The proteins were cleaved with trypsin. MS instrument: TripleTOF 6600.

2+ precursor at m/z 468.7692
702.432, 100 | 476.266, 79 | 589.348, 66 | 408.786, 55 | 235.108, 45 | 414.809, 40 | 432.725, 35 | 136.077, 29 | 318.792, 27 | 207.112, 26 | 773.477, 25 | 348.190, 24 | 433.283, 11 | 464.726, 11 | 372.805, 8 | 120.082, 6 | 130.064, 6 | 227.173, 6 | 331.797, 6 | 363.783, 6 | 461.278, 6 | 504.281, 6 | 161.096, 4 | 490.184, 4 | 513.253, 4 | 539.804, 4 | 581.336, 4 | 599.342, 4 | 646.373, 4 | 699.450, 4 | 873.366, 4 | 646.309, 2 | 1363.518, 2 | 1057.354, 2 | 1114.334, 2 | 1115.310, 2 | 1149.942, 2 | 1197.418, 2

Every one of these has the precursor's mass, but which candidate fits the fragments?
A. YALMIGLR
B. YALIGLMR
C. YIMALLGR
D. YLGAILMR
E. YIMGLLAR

Answer: B
Match counts for b and y ions: 5 for A, 7 for B, 1 for C, 1 for D and 1 for E.

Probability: 99%
Ions assigned:
- y6+, 702.432
- y4+, 476.266
- y5+, 589.348
- b2+, 235.108
- imm Y, 136.077
- a2+, 207.112
- y7+, 773.477
- b3+, 348.190
- a4+, 433.283
- b4+, 461.278